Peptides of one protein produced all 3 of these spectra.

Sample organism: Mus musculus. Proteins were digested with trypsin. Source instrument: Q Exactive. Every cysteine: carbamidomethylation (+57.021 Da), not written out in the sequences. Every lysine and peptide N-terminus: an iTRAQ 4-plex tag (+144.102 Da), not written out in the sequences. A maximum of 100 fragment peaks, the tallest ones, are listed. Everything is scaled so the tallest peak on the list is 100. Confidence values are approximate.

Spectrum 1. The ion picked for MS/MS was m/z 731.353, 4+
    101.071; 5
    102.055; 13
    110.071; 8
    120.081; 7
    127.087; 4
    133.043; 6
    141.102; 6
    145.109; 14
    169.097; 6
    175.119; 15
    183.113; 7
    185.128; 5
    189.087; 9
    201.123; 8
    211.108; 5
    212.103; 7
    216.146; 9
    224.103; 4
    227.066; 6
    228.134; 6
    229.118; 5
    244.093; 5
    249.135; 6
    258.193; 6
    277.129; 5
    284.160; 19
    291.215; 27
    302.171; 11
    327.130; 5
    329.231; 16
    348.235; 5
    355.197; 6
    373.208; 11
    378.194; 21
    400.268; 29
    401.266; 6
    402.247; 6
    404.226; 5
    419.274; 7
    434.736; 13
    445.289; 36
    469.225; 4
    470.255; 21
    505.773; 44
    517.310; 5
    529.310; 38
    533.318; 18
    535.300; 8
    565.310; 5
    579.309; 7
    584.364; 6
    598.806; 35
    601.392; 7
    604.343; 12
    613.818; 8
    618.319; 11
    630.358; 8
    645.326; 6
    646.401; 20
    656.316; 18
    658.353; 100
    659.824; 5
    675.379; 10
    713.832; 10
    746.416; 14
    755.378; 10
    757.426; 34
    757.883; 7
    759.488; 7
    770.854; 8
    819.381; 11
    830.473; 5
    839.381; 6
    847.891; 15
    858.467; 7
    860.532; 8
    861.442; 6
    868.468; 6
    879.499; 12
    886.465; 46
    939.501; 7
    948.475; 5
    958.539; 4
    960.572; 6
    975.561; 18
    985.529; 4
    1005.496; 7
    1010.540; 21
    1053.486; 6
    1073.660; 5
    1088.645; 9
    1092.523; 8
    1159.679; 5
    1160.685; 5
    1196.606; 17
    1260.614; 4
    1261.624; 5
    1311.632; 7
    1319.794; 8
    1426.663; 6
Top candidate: ALAEEVEVQDGPNDDGEMFMRPGK, probability 99%
Labelled peaks: 291.215 is y1; 348.235 is y2; 445.289 is y3; 601.392 is y4; 879.499 is y6; 1010.540 is y7; 505.773 is y7²⁺; 1196.606 is y9; 598.806 is y9²⁺; 1311.632 is y10; 656.316 is y10²⁺; 1426.663 is y11; 713.832 is y11²⁺; 770.854 is y12²⁺; 819.381 is y13²⁺; 847.891 is y14²⁺; 216.146 is b1; 329.231 is b2; 400.268 is b3; 529.310 is b4; 658.353 is b5; 757.426 is b6; 886.465 is b7; 985.529 is b8; 584.364 is y4-NH3; 839.381 is y14-NH3²⁺; 630.358 is a5; 858.467 is a7; 185.128 is internal LA; 201.123 is internal EV-CO; 211.108 is internal EV-H2O; 212.103 is internal PN; 228.134 is internal VQ; 229.118 is internal EV; 244.093 is internal QD; 327.130 is internal PND; 101.071 is Imm-Q; 102.055 is Imm-E; 120.081 is Imm-F; 145.109 is cleaved tag

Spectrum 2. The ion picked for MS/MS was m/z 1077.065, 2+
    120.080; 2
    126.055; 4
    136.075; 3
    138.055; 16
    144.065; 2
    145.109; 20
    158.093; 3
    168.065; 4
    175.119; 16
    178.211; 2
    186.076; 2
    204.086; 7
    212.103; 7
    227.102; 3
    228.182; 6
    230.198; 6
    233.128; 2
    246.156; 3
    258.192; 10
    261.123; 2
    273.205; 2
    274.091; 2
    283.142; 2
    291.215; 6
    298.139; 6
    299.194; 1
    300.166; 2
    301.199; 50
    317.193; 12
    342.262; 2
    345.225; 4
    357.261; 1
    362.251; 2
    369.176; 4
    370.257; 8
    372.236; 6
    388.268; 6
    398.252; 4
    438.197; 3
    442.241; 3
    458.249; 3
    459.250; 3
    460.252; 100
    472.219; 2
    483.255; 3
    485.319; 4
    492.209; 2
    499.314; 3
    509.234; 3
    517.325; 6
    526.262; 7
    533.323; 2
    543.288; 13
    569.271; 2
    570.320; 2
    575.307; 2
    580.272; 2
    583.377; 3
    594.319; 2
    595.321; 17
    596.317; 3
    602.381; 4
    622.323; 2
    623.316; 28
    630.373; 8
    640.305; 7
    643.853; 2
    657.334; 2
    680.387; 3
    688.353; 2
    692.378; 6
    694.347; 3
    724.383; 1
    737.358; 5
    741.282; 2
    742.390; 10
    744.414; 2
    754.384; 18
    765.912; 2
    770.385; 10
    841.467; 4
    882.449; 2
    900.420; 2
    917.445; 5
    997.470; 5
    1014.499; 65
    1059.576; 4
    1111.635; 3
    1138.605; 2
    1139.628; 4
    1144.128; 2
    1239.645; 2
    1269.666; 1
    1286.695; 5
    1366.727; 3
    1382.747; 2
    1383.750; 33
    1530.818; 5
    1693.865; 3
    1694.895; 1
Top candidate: LSDYFPKPYPNPEAAR, probability 99%
Labelled peaks: 175.119 is y1; 246.156 is y2; 317.193 is y3; 543.288 is y5; 657.334 is y6; 754.384 is y7; 917.445 is y8; 1014.499 is y9; 1286.695 is y10; 643.853 is y10²⁺; 1383.750 is y11; 692.378 is y11²⁺; 1530.818 is y12; 765.912 is y12²⁺; 258.192 is b1; 345.225 is b2; 460.252 is b3; 623.316 is b4; 770.385 is b5; 1139.628 is b7; 158.093 is y1-NH3; 300.166 is y3-NH3; 526.262 is y5-NH3; 640.305 is y6-NH3; 737.358 is y7-NH3; 900.420 is y8-NH3; 997.470 is y9-NH3; 1269.666 is y10-NH3; 1366.727 is y11-NH3; 442.241 is b3-H2O; 230.198 is a1; 595.321 is a4; 742.390 is a5; 1111.635 is a7; 212.103 is internal PN; 227.102 is internal PE; 233.128 is internal PY-CO; 261.123 is internal PY; 298.139 is internal PEA; 342.262 is internal PK-CO; 369.176 is internal PEAA; 370.257 is internal PK; 438.197 is internal PNPE; 472.219 is internal PYPN; 509.234 is internal PNPEA; 517.325 is internal FPK; 533.323 is internal KPY; 569.271 is internal PYPNP; 580.272 is internal PNPEAA; 630.373 is internal PKPY; 680.387 is internal YFPK; 841.467 is internal PKPYPN; 120.080 is Imm-F; 136.075 is Imm-Y; 145.109 is cleaved tag

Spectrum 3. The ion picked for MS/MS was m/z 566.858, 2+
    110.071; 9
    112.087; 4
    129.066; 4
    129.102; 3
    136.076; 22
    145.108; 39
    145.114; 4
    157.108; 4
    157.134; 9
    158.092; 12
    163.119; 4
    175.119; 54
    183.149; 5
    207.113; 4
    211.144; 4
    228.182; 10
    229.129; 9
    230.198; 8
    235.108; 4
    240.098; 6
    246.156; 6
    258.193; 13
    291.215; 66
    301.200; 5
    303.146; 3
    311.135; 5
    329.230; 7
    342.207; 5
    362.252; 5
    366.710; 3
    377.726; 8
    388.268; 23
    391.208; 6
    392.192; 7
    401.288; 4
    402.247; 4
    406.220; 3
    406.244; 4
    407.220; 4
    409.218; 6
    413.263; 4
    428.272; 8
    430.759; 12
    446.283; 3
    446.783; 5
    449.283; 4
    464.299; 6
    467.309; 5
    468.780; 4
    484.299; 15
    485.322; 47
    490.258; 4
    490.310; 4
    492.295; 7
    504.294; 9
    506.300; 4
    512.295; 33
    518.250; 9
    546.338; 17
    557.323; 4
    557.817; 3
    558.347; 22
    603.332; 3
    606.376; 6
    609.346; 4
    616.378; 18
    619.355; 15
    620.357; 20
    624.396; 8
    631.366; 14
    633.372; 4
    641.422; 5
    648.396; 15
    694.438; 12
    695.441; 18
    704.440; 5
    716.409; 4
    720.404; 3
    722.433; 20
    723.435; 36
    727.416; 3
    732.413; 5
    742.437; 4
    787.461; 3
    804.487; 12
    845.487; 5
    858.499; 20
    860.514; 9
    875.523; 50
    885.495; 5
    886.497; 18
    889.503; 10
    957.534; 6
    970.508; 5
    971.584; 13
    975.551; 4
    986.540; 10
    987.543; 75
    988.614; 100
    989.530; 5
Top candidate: LAYRPPK, probability 99%
Labelled peaks: 291.215 is y1; 388.268 is y2; 485.322 is y3; 641.422 is y4; 804.487 is y5; 875.523 is y6; 258.193 is b1; 329.230 is b2; 492.295 is b3; 648.396 is b4; 467.309 is y3-H2O; 624.396 is y4-NH3; 787.461 is y5-NH3; 858.499 is y6-NH3; 631.366 is b4-NH3; 230.198 is a1; 464.299 is a3; 558.347 is prec-NH3²⁺; 391.208 is internal AYR; 112.087 is Imm-R-NH3; 136.076 is Imm-Y; 145.108 is cleaved tag

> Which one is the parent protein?
Cytochrome c1, heme protein, mitochondrial (Cyc1, Q9D0M3).

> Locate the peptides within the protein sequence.
ALAEEVEVQDGPNDDGEMFMRPGK (147-170), LSDYFPKPYPNPEAAR (171-186), LAYRPPK (319-325).

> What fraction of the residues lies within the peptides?
47/325 residues (14%).